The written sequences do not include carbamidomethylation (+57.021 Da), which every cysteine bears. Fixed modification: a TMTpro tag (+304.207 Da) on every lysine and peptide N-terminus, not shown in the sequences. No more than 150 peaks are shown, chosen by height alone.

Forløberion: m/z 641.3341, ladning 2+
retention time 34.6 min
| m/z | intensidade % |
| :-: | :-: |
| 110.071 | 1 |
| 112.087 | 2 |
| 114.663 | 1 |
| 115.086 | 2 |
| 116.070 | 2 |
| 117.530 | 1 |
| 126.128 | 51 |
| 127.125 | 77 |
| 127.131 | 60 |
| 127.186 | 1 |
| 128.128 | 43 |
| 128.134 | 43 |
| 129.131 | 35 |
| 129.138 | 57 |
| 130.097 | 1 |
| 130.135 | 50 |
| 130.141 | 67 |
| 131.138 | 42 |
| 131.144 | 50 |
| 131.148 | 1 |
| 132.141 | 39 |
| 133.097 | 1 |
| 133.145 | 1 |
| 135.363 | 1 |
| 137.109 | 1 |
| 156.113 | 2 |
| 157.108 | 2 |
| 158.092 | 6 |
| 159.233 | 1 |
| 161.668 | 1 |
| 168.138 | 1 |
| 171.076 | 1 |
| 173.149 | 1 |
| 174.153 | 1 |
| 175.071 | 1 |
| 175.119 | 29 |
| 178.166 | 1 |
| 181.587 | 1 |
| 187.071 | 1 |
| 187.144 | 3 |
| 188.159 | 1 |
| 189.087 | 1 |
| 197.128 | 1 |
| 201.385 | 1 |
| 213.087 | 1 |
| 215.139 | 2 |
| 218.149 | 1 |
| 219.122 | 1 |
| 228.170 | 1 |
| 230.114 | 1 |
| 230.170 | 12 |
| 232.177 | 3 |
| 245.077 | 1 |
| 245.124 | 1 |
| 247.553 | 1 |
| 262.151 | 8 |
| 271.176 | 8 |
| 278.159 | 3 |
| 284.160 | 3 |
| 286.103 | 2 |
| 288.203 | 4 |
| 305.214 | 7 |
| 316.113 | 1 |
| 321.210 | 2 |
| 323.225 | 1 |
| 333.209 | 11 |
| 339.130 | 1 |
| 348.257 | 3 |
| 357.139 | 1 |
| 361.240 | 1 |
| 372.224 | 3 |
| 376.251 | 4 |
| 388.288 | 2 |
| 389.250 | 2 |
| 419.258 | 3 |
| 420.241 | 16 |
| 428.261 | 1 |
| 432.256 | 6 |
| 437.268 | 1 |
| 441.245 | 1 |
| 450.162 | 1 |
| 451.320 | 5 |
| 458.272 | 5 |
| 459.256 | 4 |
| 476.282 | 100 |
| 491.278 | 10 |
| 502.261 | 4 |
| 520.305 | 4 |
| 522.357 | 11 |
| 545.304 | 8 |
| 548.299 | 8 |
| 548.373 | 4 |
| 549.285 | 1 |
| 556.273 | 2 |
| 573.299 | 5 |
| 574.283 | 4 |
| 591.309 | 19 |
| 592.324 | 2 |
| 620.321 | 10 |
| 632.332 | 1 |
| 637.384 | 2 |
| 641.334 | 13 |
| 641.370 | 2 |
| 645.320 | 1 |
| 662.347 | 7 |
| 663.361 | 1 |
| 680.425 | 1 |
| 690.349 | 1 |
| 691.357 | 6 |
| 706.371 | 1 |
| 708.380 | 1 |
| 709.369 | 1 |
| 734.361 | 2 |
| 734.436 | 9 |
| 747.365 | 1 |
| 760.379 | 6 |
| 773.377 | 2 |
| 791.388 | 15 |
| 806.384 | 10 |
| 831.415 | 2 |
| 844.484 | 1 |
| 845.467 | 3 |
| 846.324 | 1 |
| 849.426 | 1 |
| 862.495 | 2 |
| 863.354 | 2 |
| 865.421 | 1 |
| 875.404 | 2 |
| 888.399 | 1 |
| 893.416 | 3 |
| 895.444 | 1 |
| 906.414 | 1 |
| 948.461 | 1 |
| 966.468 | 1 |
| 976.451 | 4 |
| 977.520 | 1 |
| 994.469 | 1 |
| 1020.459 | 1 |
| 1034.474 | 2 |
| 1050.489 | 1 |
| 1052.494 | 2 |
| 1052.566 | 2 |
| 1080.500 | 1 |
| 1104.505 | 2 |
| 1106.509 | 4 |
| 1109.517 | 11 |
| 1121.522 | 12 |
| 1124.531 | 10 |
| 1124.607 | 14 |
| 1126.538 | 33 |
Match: ADEADSTLR
Probability correct: 99%
Modified residues: only the fixed ones
Elemental formula: C46[13C]7H89N13[15N]2O21
Theoretical neutral mass: 1280.6533 Da
Explained intensity: 77%
Bond coverage: 8 of 8
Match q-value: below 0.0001
Protein match: Collagen alpha-1(II) chain (Col2a1, P28481)
Taxon: Mus musculus
Order taken from the database: none
Peak identities: 476.282 (y4); 127.125 (tag reporter); 130.141 (tag reporter); 127.131 (tag reporter); 129.138 (tag reporter); 126.128 (tag reporter); 130.135 (tag reporter); 131.144 (tag reporter); 128.128 (tag reporter); 128.134 (tag reporter); 131.138 (tag reporter); 132.141 (tag reporter); 129.131 (tag reporter); 175.119 (y1); 591.309 (y5); 791.388 (y7); 641.334 (p++); 620.321 (b3); 491.278 (b2); 806.384 (b5); 271.176 (y2-NH3); 305.214 (cleaved tag); 662.347 (y6); 691.357 (b4); 158.092 (y1-NH3); 458.272 (y4-H2O); 573.299 (y5-H2O); 376.251 (b1); 976.451 (b7-H2O); 288.203 (y2); 574.283 (y5-NH3); 459.256 (y4-NH3); 893.416 (b6); 348.257 (a1); 372.224 (y3-NH3); 187.144 (internal TL-CO); 875.404 (b6-H2O); 215.139 (internal TL); 389.250 (y3); 773.377 (y7-H2O); 112.087 (immonium R-NH3); 592.324 (a3); 157.108 (y1-H2O); 906.414 (y8); 316.113 (internal DEA); 131.148 (tag reporter); 245.077 (internal DE); 966.468 (a7); 645.320 (y6-NH3); 187.071 (internal AD); 663.361 (a4); 171.076 (internal ST-H2O); 632.332 (p-H2O++); 994.469 (b7); 189.087 (internal ST); 865.421 (a6); 888.399 (y8-H2O); 197.128 (internal TL-H2O); 133.145 (tag reporter)

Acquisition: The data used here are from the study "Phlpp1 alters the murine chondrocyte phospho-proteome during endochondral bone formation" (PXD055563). The sample derives from Mus musculus. Proteins were proteolysed with trypsin. For these measurements the instrument was Orbitrap Fusion Lumos.